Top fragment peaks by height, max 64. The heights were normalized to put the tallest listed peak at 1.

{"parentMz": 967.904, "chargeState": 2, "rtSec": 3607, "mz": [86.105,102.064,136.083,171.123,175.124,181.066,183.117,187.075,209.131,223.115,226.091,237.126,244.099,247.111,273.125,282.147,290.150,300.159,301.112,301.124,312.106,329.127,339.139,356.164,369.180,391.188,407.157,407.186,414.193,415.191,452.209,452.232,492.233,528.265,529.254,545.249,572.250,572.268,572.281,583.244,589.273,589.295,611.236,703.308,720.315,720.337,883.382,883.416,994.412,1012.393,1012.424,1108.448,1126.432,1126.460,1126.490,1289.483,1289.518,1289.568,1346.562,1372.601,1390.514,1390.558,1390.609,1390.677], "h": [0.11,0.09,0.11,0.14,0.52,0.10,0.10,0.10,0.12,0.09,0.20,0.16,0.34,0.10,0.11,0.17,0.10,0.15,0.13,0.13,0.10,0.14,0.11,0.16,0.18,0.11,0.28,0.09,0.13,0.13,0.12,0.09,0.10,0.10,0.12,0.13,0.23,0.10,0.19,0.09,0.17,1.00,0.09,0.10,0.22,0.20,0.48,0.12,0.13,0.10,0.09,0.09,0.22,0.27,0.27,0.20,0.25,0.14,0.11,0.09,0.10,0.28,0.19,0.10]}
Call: LGENMTYNEYMPTTDR 99%
Intensity explained: 51%; Backbone bonds with an ion: 13 of 15; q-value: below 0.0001; Species: Helicobacter pylori; Precursor neutral mass: 1933.793 Da; Order not fixed by the main ion series: L1-E3
Peak assignments: y_1 (175.124), y_2 (290.150), y_3 (391.188), y_4 (492.233), y_5 (589.295), y_6 (720.337), y_7 (883.382), y_8 (1012.424), y_9 (1126.490), y_10 (1289.568), y_11 (1390.609), b_3 (300.159), b_4 (414.193), b_5 (545.249), b_11 (1346.562), y_2-NH3 (273.125), y_5-NH3 (572.268), y_6-NH3 (703.308), y_8-H2O (994.412), y_9-H2O (1108.448), y_11-H2O (1372.601), b_3-H2O (282.147), int. GE (187.075), int. EN (244.099), int. GEN (301.112), int. YNE (407.157), int. PTTD (415.191)

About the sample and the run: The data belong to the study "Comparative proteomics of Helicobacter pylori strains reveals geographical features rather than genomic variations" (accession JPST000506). Recorded for this sample: organism: Helicobacter pylori. Proteins were proteolysed with trypsin.